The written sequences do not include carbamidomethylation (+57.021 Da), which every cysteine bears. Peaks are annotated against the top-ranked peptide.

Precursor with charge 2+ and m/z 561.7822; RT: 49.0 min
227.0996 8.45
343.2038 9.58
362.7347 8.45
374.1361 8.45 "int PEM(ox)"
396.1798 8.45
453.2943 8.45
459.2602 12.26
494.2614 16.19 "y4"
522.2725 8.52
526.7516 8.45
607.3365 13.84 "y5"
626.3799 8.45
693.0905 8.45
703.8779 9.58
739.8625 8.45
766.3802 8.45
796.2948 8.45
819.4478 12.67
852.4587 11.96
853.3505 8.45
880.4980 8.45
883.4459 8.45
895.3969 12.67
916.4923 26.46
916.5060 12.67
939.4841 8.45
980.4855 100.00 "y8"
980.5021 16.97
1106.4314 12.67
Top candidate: AAPEM(ox)ISM(ox)LK
Reliability: 0.90
Modifications: oxidation on M5 and oxidation on M8
Elemental formula: C47H83N11O16S2
Precursor error: +3.4 ppm
Matched intensity: 34%
Backbone bonds with an ion: 3 of 9
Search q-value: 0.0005
Protein match: Glutaryl-CoA dehydrogenase, mitochondrial (gcdh.L, Q6AZV2)
Residues: 364-373
Protein's organism: Xenopus laevis
Stretches of unproven order: P3-M5, S7-K10

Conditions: Sampled organism(s): Xenopus laevis. Experimental condition: material: chromatin immunoprecipitate from sperm nuclei replicated in egg extract; extract: formaldehyde cross-linked chromatin immunoprecipitation, in-gel tryptic digest. Proteins were cut into peptides with trypsin. Recorded on TripleTOF 4600.